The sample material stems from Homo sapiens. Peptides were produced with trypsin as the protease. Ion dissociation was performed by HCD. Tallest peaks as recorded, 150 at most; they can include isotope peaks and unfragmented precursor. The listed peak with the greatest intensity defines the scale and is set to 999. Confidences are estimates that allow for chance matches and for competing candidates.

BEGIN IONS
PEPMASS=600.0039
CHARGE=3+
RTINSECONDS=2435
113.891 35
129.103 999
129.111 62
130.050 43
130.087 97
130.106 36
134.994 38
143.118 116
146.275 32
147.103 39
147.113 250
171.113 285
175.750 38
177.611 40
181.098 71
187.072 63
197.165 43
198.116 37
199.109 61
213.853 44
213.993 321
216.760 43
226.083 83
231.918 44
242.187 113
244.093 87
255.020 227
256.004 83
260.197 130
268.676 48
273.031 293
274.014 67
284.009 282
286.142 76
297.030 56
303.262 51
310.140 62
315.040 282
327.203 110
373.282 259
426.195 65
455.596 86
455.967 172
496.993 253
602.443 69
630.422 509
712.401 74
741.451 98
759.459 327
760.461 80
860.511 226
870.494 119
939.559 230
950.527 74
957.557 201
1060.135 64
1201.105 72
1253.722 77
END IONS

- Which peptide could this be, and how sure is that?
  LKGIDANEPTEGSILLK [high]

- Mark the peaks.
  [(147.113, "y1"), (260.197, "y2"), (373.282, "y3"), (630.422, "y6"), (759.459, "y7"), (860.511, "y8"), (957.557, "y9"), (242.187, "b2"), (712.401, "b7"), (129.103, "y1-18"), (130.087, "y1-17"), (741.451, "y7-18"), (939.559, "y9-18"), (286.142, "int. GID"), (760.461, "y7 13C")]

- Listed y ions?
  y1, y2, y3, y6, y7, y8 and y9.

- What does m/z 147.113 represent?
  m/z 147.113 corresponds to y1, i.e. the last residue (K), charge 1+.